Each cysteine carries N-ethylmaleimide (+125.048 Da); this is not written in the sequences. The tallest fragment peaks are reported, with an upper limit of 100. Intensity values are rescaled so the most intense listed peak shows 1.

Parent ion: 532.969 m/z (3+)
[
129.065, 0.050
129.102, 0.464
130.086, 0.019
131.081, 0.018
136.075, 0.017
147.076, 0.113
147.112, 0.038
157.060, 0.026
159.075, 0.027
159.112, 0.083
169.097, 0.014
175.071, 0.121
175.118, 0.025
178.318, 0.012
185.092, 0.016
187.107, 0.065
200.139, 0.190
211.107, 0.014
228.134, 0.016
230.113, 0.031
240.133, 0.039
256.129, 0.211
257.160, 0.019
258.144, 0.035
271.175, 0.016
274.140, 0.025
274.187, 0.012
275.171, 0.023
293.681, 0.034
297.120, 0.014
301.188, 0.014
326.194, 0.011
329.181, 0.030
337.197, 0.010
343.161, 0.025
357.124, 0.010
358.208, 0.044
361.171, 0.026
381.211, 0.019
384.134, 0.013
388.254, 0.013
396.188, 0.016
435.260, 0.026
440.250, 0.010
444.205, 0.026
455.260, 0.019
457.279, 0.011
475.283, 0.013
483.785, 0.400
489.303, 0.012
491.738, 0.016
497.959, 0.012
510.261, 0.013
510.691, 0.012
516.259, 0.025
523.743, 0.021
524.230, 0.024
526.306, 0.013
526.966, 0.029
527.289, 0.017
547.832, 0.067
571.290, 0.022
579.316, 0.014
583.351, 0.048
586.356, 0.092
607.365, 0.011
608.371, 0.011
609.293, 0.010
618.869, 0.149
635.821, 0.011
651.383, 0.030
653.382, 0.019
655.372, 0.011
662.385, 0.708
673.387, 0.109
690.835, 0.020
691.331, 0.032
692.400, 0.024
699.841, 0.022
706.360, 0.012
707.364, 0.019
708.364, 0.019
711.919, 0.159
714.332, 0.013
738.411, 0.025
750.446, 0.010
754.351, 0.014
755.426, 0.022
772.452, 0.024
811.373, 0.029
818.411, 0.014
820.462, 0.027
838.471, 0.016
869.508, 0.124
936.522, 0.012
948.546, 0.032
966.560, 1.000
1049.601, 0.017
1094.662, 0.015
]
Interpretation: SSVSAAKPPVSPTLQK, confident, 99%
Modified residues: none
Chemical formula: C70H121N19O23
Theoretical neutral mass: 1595.8883 Da
Explained intensity: 84%
Backbone bonds with an ion: 14 of 15
Order not shown by the fragments: none
Identified fragments: y1 = 147.112, y2 = 275.171, y3 = 388.254, y4 = 489.303, y5 = 586.356, y5++ = 293.681, y6 = 673.387, y6++ = 337.197, y7 = 772.452, y8 = 869.508, y8++ = 435.260, y9 = 966.560, y9++ = 483.785, y10 = 1094.662, y10++ = 547.832, y11++ = 583.351, y12++ = 618.869, y13++ = 662.385, y14++ = 711.919, b2 = 175.071, b3 = 274.140, b4 = 361.171, y1-H2O = 129.102, y1-NH3 = 130.086, y2-H2O = 257.160, y2-NH3 = 258.144, y6-H2O = 655.372, y9-H2O = 948.546, y13-H2O++ = 653.382, b2-H2O = 157.060, b3-H2O = 256.129, b4-H2O = 343.161, a2 = 147.076, precursor-H2O+++ = 526.966, precursor-NH3+++ = 527.289, internal-SA-CO = 131.081, internal-SA = 159.075, internal-SV-CO = 159.112, internal-SV-H2O = 169.097, internal-SP = 185.092, internal-SV = 187.107, internal-AK = 200.139, internal-SAA = 230.113, internal-AAK = 271.175, internal-VSAA = 329.181, internal-SAAK = 358.208, internal-PPVS = 381.211, internal-PTLQ = 440.250, internal-PPVSPT = 579.316

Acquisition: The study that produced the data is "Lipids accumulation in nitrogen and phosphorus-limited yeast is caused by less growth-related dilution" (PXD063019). Species in the dataset: Yarrowia lipolytica and Rhodotorula toruloides. The sample: strain: IFO0880; material: cells; method: label-free data-dependent acquisition, Orbitrap Fusion Lumos. The protease here was trypsin. Fragmentation was carried out by HCD.